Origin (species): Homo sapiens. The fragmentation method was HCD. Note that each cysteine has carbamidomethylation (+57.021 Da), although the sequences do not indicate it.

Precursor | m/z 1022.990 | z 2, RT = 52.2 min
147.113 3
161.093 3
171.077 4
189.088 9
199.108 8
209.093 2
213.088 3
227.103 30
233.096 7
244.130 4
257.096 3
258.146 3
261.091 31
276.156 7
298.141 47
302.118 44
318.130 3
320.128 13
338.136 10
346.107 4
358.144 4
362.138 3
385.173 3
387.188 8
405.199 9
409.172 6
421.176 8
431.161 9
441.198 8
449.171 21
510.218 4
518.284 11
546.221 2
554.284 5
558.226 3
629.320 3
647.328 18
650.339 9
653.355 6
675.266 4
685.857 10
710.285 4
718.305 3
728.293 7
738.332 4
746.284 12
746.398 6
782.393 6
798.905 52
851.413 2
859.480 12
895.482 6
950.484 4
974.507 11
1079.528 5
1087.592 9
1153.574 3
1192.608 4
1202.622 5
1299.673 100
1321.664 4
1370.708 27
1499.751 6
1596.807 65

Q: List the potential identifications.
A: STMEPEAPDLDLVEIEQ[Deamidated]K
Estimated probability: 99%

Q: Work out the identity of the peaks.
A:
y(1)	147.11
a(2)	161.09
b(2)-H2O	171.08
b(2)	189.09
EP-CO internal	199.11
EP-H2O internal	209.09
PD internal	213.09
EP internal	227.10
TM internal	233.10
y(2)-H2O	258.15
ME internal	261.09
y(2)	276.16
PEA internal	298.14
b(3)-H2O	302.12
b(3)	320.13
MEP internal	358.14
TME internal	362.14
y(3)-H2O	387.19
y(3)	405.20
a(4)	421.18
b(4)-H2O	431.16
PDLD internal	441.20
b(4)	449.17
PEAPD internal	510.22
y(4)	518.28
b(5)	546.22
PDLDL internal	554.28
y(5)-H2O	629.32
y(5)	647.33
y(11) 2+	650.34
PDLDLV internal	653.36
b(6)	675.27
y(12) 2+	685.86
b(7)-H2O	728.29
y(6)	746.40
y(14) 2+	798.91
y(7)	859.48
y(8)	974.51
y(9)	1087.59
y(10)	1202.62
y(11)	1299.67
y(12)	1370.71
y(13)	1499.75
y(14)	1596.81

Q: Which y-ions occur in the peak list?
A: y1, y2, y3, y4, y5, y6, y7, y8, y9, y10, y11, y12, y13 and y14.

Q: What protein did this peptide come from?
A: Sorting nexin-9 (SNX9, Q9Y5X1), residues 381 to 398.

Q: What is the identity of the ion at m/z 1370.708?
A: m/z: 1370.708 | Ion: y(12) | Description: the last 12 residues (APDLDLVEIEQK), charge 1+